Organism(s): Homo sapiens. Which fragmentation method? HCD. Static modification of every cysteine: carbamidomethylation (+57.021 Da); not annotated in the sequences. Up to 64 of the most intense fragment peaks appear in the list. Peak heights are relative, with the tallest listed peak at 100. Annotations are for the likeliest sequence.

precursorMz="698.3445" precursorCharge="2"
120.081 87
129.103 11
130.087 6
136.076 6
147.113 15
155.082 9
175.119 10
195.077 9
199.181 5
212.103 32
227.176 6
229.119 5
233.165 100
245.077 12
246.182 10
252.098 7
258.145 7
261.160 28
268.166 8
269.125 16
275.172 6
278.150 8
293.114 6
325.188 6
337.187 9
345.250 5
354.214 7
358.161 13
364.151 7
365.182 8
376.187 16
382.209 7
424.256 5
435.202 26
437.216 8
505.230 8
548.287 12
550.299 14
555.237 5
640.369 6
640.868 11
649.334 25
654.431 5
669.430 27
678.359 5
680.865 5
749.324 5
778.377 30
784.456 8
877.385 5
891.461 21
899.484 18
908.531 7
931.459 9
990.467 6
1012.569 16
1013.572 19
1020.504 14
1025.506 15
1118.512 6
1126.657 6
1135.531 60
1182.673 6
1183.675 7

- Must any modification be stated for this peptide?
  Negative.

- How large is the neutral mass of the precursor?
  1394.674 Da. Working: subtract the proton mass 1.00728 from the m/z, then multiply by 2.

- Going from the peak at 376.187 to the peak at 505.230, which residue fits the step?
  gap=129.043; residue=glutamate (E); residue mass=129.043

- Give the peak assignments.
  120.08: immonium F | 129.10: y(1)-H2O | 130.09: y(1)-NH3 | 147.11: y(1) | 229.12: int(ID) | 233.17: a(2) | 245.08: int(DE) | 258.15: y(2)-NH3 | 261.16: b(2) | 275.17: y(2) | 358.16: int(IDE) | 376.19: b(3) | 435.20: y(3) | 505.23: b(4) | 548.29: y(4) | 649.33: y(5) | 778.38: y(6) | 891.46: y(7) | 1020.50: y(8) | 1118.51: y(9)-NH3 | 1135.53: y(9)

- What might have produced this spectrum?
  FIDELETLCQK - very strong
Likely interfering peptide: NPGLLDDPNLVVK, charge 2, m/z 697.39; its peaks: 212.10: b(2) | 246.18: y(2) | 269.13: b(3) | 345.25: y(3) | 382.21: b(4) | 669.43: y(6) | 784.46: y(7) | 899.48: y(8) | 1012.57: y(9) | 1182.67: y(11)